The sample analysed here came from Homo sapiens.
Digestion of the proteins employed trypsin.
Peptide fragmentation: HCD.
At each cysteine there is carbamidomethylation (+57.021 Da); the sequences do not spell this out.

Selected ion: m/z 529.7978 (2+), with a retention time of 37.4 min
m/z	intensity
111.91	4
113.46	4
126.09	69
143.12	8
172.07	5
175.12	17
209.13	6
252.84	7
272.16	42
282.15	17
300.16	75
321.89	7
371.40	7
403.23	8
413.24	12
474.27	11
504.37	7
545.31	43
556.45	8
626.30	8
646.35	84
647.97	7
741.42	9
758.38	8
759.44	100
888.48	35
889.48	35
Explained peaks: y1 +R (175.12), y3 +ID (403.23), y4 +A (474.27), y5 +A (545.31), y6 +T (646.35), y7 +L (759.44), y8 +E (888.48), b2 +[+42.0106]-KE (300.16), b3 +L (413.24), y7-H2O (741.42), b2-H2O (282.15), a1 (143.12), a2 (272.16), y8 13C (889.48)
What it could be:
1. [+42.0106]-KELTAAIDR - 98%
Calculated mass: 1057.5768 Da
Mass error: +4.0 ppm
Bond coverage: 7 of 8
Source protein: Uncharacterized protein C3orf62 (C3orf62, Q6ZUJ4)
Position in protein: 22-30
Order not shown by the fragments: I7-D8